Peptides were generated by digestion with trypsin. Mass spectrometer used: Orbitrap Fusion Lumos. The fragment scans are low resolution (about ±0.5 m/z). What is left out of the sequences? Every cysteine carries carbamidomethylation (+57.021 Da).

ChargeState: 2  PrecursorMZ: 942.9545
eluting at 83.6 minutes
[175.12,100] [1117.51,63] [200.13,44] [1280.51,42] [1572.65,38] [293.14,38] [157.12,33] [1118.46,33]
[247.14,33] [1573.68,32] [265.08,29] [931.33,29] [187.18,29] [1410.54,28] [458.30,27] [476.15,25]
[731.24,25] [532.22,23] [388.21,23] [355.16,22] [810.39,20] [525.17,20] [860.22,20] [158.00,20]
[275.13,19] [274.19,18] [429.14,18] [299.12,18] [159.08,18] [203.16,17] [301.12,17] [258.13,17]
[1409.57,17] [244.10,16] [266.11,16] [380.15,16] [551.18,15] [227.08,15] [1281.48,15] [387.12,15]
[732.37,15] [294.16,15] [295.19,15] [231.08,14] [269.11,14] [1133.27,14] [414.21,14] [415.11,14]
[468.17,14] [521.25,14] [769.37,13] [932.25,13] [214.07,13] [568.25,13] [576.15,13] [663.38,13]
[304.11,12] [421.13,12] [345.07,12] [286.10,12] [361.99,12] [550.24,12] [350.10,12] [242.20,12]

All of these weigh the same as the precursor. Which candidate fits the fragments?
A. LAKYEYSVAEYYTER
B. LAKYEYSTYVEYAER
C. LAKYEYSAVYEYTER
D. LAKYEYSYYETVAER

Answer: A
b and y ions that find a matching peak: 11 for A, 7 for B, 9 for C and 7 for D.

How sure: 99%
Fragment assignments: a2+ (157.12); y1+ (175.12); y2-H2O+ (286.10); y2+ (304.11); y3-H2O+ (387.12); y3-NH3+ (388.21); b4-H2O+ (458.30); b4+ (476.15); y4-H2O+ or y9-H2O++ (550.24); y4-NH3+ (551.18); y4+ (568.25); y5+ (731.24); y5+ isotope (732.37); y6+ (860.22); y7+ (931.33); y7+ isotope (932.25); y9+ (1117.51); y9+ isotope (1118.46); y10+ (1280.51); y10+ isotope (1281.48); y11+ (1409.57); y12+ (1572.65); y12+ isotope (1573.68)